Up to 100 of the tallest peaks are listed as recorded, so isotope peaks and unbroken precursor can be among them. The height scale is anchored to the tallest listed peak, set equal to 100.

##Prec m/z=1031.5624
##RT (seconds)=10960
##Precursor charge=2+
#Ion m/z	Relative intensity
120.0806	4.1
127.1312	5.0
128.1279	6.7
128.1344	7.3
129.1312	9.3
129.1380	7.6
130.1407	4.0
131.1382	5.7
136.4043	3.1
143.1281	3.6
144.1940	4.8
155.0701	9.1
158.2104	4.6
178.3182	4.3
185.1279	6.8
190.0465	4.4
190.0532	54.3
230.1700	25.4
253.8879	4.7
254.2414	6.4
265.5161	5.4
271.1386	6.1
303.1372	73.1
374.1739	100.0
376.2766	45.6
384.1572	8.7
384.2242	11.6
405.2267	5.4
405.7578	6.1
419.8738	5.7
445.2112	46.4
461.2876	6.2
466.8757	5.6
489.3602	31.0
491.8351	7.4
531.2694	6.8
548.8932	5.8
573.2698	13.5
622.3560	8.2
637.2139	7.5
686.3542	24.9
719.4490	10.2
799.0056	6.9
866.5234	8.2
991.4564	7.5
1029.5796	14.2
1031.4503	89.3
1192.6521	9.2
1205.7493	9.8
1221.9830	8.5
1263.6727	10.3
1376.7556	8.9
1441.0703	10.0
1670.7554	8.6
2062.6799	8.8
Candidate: [Acetyl]-M[Oxidation]IAAQLLAYYFTELK[TMT6plex] (secure, 99%)
Mods: acetylation on the N-terminus, oxidation on M1 and a TMT 6/10/11-plex tag on K15; Chemical formula: C95[13C]4H153N18[15N]O26S; Calculated monoisotopic mass: 2061.1059 Da; Share of listed intensity explained: 68%; Backbone bonds with an ion: 13 of 14; Taxon: Homo sapiens; Precursor neutral mass: 2061.110 Da; Residues whose order the peaks leave open: T12-E13
Peak labels: b3 (374.1739); b2 (303.1372); b1 (190.0532); b4 (445.2112); y1 (376.2766); y2 (489.3602); tag ion (230.1700); b6 (686.3542); y6 (1029.5796); b5 (573.2698); internal IAAQ (384.2242); y8 (1263.6727); y4 (719.4490); reporter ion (129.1312); y7 (1192.6521); y9 (1376.7556); y5 (866.5234); b6-CH4SO (622.3560); reporter ion (129.1380); reporter ion (128.1344); internal IA (185.1279); reporter ion (128.1279); internal AAQ (271.1386); reporter ion (131.1382); reporter ion (127.1312); Imm-F (120.0806); reporter ion (130.1407)

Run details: Organism of origin: Homo sapiens. Proteins were digested with trypsin. Tandem mass spectra were obtained on Q Exactive by means of HCD fragmentation.